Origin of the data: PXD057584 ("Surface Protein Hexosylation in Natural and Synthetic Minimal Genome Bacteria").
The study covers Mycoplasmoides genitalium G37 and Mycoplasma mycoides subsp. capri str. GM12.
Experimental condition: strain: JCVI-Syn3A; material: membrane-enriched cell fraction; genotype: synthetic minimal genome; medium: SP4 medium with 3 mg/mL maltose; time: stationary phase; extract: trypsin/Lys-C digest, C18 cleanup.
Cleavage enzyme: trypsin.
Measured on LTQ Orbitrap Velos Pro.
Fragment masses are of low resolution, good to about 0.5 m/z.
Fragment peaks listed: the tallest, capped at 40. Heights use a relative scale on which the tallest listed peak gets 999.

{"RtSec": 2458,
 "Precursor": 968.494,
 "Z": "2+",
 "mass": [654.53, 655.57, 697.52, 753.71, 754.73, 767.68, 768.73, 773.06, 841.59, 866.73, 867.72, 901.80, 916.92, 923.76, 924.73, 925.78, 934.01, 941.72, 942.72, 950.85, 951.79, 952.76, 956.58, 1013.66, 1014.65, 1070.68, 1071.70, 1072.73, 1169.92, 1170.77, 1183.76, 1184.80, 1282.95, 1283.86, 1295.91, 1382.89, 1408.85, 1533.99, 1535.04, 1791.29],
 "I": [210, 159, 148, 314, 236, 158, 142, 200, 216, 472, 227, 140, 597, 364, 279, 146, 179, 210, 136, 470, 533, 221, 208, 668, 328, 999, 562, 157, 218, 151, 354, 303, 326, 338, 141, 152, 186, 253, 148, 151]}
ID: AGIEALVVIGGDGSYMGAQK - probable, 90%
Modifications: none; Protein: ATP-dependent 6-phosphofructokinase (pfkA, A0AAE2JTG6); Neutral mass: 1934.973 Da; Order not shown by the fragments: A1-V7, G13-S14, Y15-M16, G17-K20
Peak annotations: 697.52 is y6; 841.59 is y8; 956.58 is y9; 1013.66 is y10; 1070.68 is y11; 1183.76 is y12; 1282.95 is y13; 654.53 is b7; 753.71 is b8; 866.73 is b9; 923.76 is b10; 1533.99 is b16; 867.72 is b9 isotope; 1014.65 is y10 isotope; 1071.70 is y11 isotope; 1184.80 is y12 isotope; 1535.04 is b16 isotope